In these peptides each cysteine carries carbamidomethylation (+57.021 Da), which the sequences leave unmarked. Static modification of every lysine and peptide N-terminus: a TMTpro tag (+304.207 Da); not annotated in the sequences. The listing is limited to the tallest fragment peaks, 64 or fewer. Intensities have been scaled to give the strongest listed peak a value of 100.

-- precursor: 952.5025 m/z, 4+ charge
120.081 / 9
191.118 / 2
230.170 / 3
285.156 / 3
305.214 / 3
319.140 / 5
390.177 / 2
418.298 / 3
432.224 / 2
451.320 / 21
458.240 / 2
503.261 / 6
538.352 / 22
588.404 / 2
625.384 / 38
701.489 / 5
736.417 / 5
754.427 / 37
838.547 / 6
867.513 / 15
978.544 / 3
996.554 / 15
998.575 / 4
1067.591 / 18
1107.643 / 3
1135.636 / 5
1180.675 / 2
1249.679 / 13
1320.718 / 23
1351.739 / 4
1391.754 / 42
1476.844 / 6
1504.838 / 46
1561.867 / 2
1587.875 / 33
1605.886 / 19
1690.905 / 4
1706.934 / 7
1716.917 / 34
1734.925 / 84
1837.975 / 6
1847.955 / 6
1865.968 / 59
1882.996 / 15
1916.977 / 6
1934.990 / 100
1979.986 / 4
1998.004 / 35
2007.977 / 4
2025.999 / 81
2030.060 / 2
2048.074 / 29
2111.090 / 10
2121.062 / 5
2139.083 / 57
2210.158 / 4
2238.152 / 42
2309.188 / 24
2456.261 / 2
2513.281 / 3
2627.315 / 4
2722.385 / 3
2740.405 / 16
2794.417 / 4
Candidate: LLGIHCHNAALTEMCLVAFGNLAELESSK - high
Modifications: only the fixed ones
Chemical formula: C154[13C]14H274N40[15N]4O49S3
Calculated monoisotopic mass: 3805.9815 Da
Mass error: -0.1 ppm
Share of listed intensity explained: 84%
Backbone bonds with an ion: 27 of 28
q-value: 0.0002
From protein: Rap1 GTPase-GDP dissociation stimulator 1 (Rap1gds1, A0A0G2K1D2)
Location: 188-216
Measured neutral mass: 3805.981 Da
Explained peaks:
  120.08 immonium F
  285.16 GNL internal
  305.21 cleaved tag
  319.14 FGN internal
  390.18 AFGN internal
  418.30 b1
  432.22 FGNL internal
  451.32 y1
  538.35 y2
  588.40 b3
  625.38 y3
  701.49 b4
  736.42 y4-H2O
  754.43 y4
  838.55 b5
  867.51 y5
  978.54 y6-H2O
  996.55 y6
  998.58 b6
  1067.59 y7
  1107.64 a7
  1135.64 b7
  1180.68 y8
  1249.68 b8
  1320.72 b9
  1351.74 y10
  1391.75 b10
  1476.84 a11
  1504.84 b11
  1587.88 b12-H2O
  1605.89 b12
  1706.93 a13
  1716.92 b13-H2O
  1734.93 b13
  1837.98 a14
  1847.96 b14-H2O
  1865.97 b14
  1998.00 a15
  2007.98 b15-H2O
  2026.00 b15
  2111.09 a16
  2121.06 b16-H2O
  2139.08 b16
  2210.16 a17
  2238.15 b17
  2309.19 b18
  2456.26 b19
  2513.28 b20
  2627.32 b21
  2722.39 b22-H2O
  2740.41 b22
  2794.42 b23-NH3

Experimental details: In terms of species, the sample is from Rattus norvegicus. The digestion used trypsin. Instrument for these spectra: Q Exactive HF.